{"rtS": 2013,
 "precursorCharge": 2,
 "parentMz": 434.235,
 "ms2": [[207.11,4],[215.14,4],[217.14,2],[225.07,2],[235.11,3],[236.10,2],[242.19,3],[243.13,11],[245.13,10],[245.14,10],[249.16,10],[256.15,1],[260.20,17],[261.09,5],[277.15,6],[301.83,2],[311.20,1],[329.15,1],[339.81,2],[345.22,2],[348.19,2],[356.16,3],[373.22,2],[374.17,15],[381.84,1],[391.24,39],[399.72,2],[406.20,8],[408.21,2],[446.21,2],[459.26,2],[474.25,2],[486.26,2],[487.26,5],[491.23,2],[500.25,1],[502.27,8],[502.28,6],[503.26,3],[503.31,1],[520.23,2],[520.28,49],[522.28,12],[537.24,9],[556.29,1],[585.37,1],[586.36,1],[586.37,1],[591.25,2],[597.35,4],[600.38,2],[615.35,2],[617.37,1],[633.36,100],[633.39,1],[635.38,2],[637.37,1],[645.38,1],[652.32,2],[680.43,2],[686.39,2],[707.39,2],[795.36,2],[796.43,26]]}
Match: AYLEMLK (very strong)
Elemental formula: C40H66N8O11S
Explained intensity: 79%
Bond coverage: 5 of 6
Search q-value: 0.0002
Organism: Caulobacter vibrioides
Observed mass: 866.455 Da
Order not fixed by the main ion series: L6-K7
Peak annotations:
y2 260.20
y3 391.24
y4 520.28
y5 633.36
y6 796.43
b2 235.11
b3 348.19
y2-18 242.19
y4-18 502.27
y4-17 503.26
y5-18 615.35
a2 207.11
int. LE-28 215.14
int. LE 243.13
int. ML 245.13
int. YL-28 249.16
int. EM 261.09
int. YL 277.15
int. LEM-18 356.16
int. LEM 374.17
int. YLE 406.20
int. LEML 487.26
int. YLEM 537.24

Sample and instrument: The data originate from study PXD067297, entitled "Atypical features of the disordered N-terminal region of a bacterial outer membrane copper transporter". Origin (species): Caulobacter vibrioides NA1000. Conditions of this sample: strain: NA1000; medium: PYE. The digest was prepared with trypsin. MS used: timsTOF Pro.